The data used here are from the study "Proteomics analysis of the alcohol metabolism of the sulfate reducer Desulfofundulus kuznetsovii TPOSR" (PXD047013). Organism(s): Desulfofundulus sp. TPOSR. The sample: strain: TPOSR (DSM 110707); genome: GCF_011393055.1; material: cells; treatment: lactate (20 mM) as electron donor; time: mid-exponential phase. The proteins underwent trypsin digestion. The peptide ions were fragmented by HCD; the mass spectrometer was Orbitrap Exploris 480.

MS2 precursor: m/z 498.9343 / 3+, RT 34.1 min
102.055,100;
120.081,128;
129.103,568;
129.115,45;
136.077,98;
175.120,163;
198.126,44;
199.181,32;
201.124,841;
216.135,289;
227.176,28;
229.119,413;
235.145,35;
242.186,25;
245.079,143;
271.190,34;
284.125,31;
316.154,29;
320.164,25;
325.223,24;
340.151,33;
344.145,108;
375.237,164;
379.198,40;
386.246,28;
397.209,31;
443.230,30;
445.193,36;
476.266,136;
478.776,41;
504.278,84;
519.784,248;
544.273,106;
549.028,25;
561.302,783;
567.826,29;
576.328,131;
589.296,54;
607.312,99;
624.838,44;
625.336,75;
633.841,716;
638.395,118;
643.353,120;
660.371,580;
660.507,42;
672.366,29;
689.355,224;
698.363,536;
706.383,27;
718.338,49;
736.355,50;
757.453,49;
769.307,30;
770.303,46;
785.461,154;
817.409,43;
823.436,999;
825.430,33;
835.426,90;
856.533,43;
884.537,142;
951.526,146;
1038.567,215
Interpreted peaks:
102.055,Imm-E
129.115,Imm-R
136.077,Imm-Y
175.120,y1
198.126,internal SK-H2O
201.124,a2
216.135,internal SK
229.119,b2
245.079,internal ED
316.154,a3
320.164,internal YVG
344.145,b3
375.237,y3
379.198,internal SKY
445.193,internal EDLS
476.266,y8++
504.278,y4
519.784,y9++
544.273,y5-NH3
561.302,y5
576.328,y10++
624.838,y11-H2O++
633.841,y11++
660.371,y6
672.366,b6
689.355,y12-H2O++
698.363,y12++
817.409,b7-H2O
823.436,y7
835.426,b7
951.526,y8
1038.567,y9
Best candidate: VEDLSKYVGETVR
Certainty: confident
Formula: C65H107N17O23
Theoretical neutral mass: 1493.7726 Da
Error: +5.7 ppm
Matched intensity: 77%
Bonds covered: 11 of 12
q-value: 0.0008
From protein: 4-hydroxy-3-methylbut-2-enyl diphosphate reductase (ispH, A0A1M6HHQ0)
Protein positions: 467-479
Termini: one end was not made by the enzyme
Residues the ladder does not order: T11-V12